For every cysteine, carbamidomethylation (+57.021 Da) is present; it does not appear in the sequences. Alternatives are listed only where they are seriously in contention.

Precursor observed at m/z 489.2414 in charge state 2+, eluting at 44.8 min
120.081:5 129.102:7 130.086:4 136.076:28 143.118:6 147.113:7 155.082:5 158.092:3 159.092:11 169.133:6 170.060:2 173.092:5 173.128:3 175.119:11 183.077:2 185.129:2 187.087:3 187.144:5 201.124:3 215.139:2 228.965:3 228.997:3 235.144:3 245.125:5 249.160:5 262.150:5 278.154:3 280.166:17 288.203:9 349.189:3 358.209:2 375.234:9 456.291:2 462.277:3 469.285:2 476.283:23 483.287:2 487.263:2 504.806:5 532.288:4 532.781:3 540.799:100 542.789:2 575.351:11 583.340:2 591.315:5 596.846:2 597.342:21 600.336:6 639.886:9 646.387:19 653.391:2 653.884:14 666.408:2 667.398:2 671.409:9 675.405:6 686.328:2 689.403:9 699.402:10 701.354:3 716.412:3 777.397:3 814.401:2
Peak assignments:
  147.113 y1 +K
  278.154 y2 +M
  349.189 y3 +A
  462.277 y4 +L
  591.315 y5 +E
  777.397 y6 +W
  129.102 y1-H2O
  130.086 y1-NH3
  183.077 b2-H2O
  173.092 a2
  159.092 W immonium
Best hit: EAWELAMK (0.90)
Modified residues: none; Formula: C44H68N10O13S; Calculated mass: 976.4688 Da; Precursor error: -0.6 ppm; Intensity explained: 11%; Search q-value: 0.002

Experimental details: Experimental condition: organism: Metallosphaera javensis and Candidatus Micrarchaeota ARM-1; material: whole cells; treatment: co-culture with symbiont ARM-1. enzyme=trypsin. Spectra were acquired by HCD fragmentation; the instrument was Orbitrap Exploris 480.